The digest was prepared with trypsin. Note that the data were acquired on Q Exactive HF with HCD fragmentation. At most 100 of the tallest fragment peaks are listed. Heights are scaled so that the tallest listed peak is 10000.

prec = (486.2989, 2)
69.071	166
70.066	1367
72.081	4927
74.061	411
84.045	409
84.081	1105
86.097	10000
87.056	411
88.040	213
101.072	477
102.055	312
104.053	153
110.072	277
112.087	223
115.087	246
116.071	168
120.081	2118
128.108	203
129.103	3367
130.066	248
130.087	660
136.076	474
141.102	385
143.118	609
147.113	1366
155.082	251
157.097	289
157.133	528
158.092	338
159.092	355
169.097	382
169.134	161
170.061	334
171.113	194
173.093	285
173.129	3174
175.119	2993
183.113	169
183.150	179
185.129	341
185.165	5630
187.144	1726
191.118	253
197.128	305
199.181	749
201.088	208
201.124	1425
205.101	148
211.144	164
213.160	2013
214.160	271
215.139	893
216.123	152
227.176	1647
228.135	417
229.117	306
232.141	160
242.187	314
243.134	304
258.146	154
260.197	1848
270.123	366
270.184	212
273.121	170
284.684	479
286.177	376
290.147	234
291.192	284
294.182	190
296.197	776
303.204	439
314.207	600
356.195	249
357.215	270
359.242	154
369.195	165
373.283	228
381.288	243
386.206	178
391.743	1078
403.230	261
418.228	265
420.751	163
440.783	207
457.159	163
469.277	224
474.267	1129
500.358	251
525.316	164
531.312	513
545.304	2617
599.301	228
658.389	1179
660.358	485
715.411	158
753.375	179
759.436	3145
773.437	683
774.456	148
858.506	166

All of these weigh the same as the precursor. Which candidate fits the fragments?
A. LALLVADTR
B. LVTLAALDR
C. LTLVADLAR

Chosen: B (LVTLAALDR). Matched b and y ion counts: 3 for A, 10 for B and 6 for C.

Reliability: high, 99%
Annotation: 72.081 -> Imm-V; 74.061 -> Imm-T; 86.097 -> Imm-L/I; 88.040 -> Imm-D; 112.087 -> Imm-R-NH3; 157.133 -> internal LA-CO; 158.092 -> y1-NH3; 173.129 -> internal VT-CO; 175.119 -> y1; 183.113 -> internal VT-H2O; 185.129 -> internal LA; 185.165 -> a2; 187.144 -> internal TL-CO; 197.128 -> internal TL-H2O; 201.124 -> internal VT; 213.160 -> b2; 215.139 -> internal TL; 229.117 -> internal LD; 273.121 -> y2-NH3; 286.177 -> internal TLA; 290.147 -> y2; 296.197 -> b3-H2O; 314.207 -> b3; 357.215 -> internal TLAA; 386.206 -> y3-NH3; 403.230 -> y3; 420.751 -> y8-H2O^2+; 474.267 -> y4; 545.304 -> y5; 658.389 -> y6; 759.436 -> y7; 858.506 -> y8